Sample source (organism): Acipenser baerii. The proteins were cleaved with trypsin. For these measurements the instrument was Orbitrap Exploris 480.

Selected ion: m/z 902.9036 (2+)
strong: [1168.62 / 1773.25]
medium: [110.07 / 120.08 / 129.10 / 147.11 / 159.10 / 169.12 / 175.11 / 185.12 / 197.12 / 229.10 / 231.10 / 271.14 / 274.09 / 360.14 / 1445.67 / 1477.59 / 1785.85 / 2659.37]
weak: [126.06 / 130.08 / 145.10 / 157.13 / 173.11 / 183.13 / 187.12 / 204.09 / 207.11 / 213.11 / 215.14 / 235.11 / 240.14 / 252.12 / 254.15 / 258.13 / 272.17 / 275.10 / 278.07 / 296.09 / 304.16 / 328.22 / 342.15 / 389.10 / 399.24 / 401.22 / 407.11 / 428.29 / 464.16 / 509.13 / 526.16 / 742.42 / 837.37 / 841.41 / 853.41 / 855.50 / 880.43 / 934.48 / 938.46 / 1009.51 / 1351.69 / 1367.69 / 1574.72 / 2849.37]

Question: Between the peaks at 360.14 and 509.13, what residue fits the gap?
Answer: Measured gap 148.99 versus residue mass 149.00: a match to cysteine (C) with methylthio (MMTS) blocking.

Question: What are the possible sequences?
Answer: TEEC(mmts)QPSEIREEPVL (99%)

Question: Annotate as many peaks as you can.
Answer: 328.22 y3 | 742.42 y6 | 855.50 y7 | 1168.62 y10 | 1445.67 y12 | 1574.72 y13 | 360.14 b3 | 509.13 b4 | 1477.59 b12 | 837.37 b14(2+) | 389.10 EC(mmts)Q-H2O internal | 399.24 EIR internal | 407.11 EC(mmts)Q internal

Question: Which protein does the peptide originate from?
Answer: Protein AMBP (AMBP, A0AAD8CQX8, Acipenser oxyrinchus), residues 180 to 194.